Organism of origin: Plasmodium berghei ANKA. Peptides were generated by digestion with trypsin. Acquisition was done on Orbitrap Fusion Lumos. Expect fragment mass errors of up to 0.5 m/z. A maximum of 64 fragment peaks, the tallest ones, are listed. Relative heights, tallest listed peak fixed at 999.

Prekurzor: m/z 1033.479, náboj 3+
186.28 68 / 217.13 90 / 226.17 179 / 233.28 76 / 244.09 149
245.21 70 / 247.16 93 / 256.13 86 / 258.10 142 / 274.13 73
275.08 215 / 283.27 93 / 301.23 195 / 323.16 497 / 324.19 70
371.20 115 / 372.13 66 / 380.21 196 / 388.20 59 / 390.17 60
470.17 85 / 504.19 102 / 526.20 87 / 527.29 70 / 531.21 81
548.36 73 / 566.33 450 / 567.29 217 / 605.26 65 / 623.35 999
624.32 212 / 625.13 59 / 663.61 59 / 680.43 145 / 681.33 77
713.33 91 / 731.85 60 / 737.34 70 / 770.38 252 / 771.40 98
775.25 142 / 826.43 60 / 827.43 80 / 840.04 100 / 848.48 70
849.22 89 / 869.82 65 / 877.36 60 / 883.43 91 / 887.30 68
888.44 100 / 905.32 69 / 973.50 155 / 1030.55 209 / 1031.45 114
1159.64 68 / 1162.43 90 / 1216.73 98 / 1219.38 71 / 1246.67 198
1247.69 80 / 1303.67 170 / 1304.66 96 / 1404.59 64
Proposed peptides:
* NC[+57.0215]GGDC[+57.0215]KPC[+57.0215]IC[+57.0215]TGSEVSSVFIFPPK[+57.0215]PK | 15%
* NC[+57.0215]GGDC[+57.0215]KPC[+57.0215]IC[+57.0215]TGSE[+57.0215]VSSVFIFPPKPK | 10%
* NC[+57.0215]GGDC[+57.0215]K[+57.0215]PC[+57.0215]IC[+57.0215]TGSEVSSVFIFPPKPK | 10%
These differ only in where the modification sits.
Neutral mass: 3097.415 Da
Peak annotations for the leading candidate: 623.35 = y5 | 770.38 = y6 | 275.08 = b2 | 624.32 = y5 13C | 1030.55 = y8 | 226.17 = y2-H2O | 1303.67 = y11 | 244.09 = y2 | 775.25 = b7-NH3 or b14-H2O 2+ | 258.10 = b2-NH3 | 1031.45 = y8 13C | 504.19 = b5 | 771.40 = y6 13C | 1216.73 = y10 | 1304.66 = y11 13C | 883.43 = y7 | 1162.43 = b10 | 849.22 = b15 2+ | 526.20 = y4 | 737.34 = y19 3+ | 605.26 = y5-H2O